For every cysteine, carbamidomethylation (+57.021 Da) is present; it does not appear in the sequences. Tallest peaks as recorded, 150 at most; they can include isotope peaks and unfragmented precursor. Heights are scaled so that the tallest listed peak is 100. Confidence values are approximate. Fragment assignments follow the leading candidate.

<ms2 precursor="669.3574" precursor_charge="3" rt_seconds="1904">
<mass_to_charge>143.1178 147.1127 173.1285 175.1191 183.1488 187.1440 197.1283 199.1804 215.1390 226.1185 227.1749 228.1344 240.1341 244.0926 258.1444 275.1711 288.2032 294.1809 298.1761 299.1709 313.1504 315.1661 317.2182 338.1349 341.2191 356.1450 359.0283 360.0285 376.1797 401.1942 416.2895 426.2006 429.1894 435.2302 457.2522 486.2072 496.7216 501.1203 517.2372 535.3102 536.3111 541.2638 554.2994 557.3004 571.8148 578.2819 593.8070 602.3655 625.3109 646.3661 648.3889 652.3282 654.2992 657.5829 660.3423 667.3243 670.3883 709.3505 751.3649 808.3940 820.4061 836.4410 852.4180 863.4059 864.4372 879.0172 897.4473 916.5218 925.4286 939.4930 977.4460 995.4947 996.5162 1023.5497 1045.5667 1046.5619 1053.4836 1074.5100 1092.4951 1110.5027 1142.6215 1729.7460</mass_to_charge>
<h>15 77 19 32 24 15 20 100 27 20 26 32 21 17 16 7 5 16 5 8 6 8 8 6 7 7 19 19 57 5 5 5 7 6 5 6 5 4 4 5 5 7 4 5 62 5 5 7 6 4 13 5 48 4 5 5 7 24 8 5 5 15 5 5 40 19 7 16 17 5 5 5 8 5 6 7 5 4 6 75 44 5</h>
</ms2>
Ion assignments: 147.1127 (y1), 317.2182 (y3), 416.2895 (y4), 602.3655 (y5), 916.5218 (y8), 1045.5667 (y9), 1142.6215 (y10), 571.8148 (y10++), 939.4930 (y17++), 429.1894 (b4), 486.2072 (b5), 654.2992 (b7), 376.1797 (b8++), 864.4372 (b9), 401.1942 (a4), 836.4410 (a9), 226.1185 (int(GPA)), 315.1661 (int(EGK)), 338.1349 (int(PEE-H2O)), 356.1450 (int(PEE)), 541.2638 (int(PEEGK)), 1046.5619 (y9 isotope)
Assignment: GAYHGPAPIPEEGKWVAVK
Estimated confidence: very strong, 99%
Monoisotopic mass: 2005.0421 Da | Error: +4.1 ppm | Intensity explained: 37% | Measured neutral mass: 2005.050 Da | Order not fixed by the main ion series: G1-A2, Y3-H4, P6-A7, E12-K14, A17-V18

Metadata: Protease used: trypsin. The data come from Q Exactive HF.